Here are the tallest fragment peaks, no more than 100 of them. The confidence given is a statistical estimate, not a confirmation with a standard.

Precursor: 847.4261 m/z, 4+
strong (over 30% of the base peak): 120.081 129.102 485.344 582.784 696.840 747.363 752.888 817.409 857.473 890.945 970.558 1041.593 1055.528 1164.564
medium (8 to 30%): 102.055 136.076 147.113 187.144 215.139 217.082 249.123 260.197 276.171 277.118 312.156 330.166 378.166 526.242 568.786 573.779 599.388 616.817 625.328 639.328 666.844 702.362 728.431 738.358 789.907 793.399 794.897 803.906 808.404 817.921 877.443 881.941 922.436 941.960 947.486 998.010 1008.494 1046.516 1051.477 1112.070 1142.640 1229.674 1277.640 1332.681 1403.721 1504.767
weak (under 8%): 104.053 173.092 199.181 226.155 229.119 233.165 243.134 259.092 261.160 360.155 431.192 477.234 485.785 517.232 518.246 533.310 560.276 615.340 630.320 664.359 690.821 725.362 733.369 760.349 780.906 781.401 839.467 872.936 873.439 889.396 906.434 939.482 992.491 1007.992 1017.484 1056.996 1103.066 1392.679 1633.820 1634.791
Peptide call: FKKEMEEELLDTLFETACSTALEENPKLK (0.99)
Elemental formula: C149H240N34O51S2 | Calculated monoisotopic mass: 3385.6673 Da | From protein: Trigger factor (tig, B2UQZ3) | Residues: 58-86 | Taxon: Akkermansia muciniphila | Observed mass: 3385.675 Da | Order not fixed by the main ion series: F1-K2, K3-E4, M5-E6, P26-K27
Labelled peaks:
mz,ion
890.95,y16(2+)
582.78,b9(2+)
857.47,y7
1055.53,y19(2+)
120.08,imm. F
129.10,y1-H2O
817.41,y15(2+)
970.56,y8
752.89,y14(2+)
696.84,b11(2+)
485.34,y4
747.36,b12(2+)
1164.56,b9
1041.59,y9
1332.68,y12
639.33,b10(2+)
803.91,b13(2+)
738.36,b12-H2O(2+)
728.43,y6
947.49,y17(2+)
526.24,b8(2+)
1229.67,y11
1051.48,b8
1112.07,y20(2+)
998.01,y18(2+)
1142.64,y10
599.39,y5
312.16,internal LDT-H2O
794.90,b13-H2O(2+)
277.12,internal FE
702.36,y13(2+)
330.17,internal LDT
1403.72,y13
1504.77,y14
808.40,y15-H2O(2+)
147.11,y1
102.06,imm. E
881.94,y16-H2O(2+)
877.44,b14(2+)
215.14,internal TL
260.20,y2
666.84,y12(2+)
276.17,b2
573.78,b9-H2O(2+)
922.44,b7
187.14,internal TL-CO
1046.52,y19-H2O(2+)
217.08,internal DT
793.40,b6
249.12,internal FE-CO
378.17,internal FET
1277.64,b10
941.96,b15(2+)
259.09,internal EE
233.17,internal LF-CO
360.16,internal FET-H2O
1392.68,b11
477.23,internal DTLF
104.05,imm. M
226.16,internal PK
1103.07,y20-H2O(2+)
243.13,internal EL
485.79,y8(2+)
533.31,b4
1633.82,y15
992.49,b16(2+)
615.34,y11(2+)
839.47,y7-H2O
229.12,internal LD
173.09,internal TA
517.23,b8-H2O(2+)
261.16,internal LF
630.32,b10-H2O(2+)

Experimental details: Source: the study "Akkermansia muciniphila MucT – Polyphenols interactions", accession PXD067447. The sample was sourced from Akkermansia muciniphila ATCC BAA-835. The sample: strain: MucT (ATCC BAA-835); material: cells; medium: basal medium; treatment: vehicle control; time: 12 h. The protein sample was treated with trypsin for digestion. MS/MS on Orbitrap Exploris 480, fragmentation by HCD.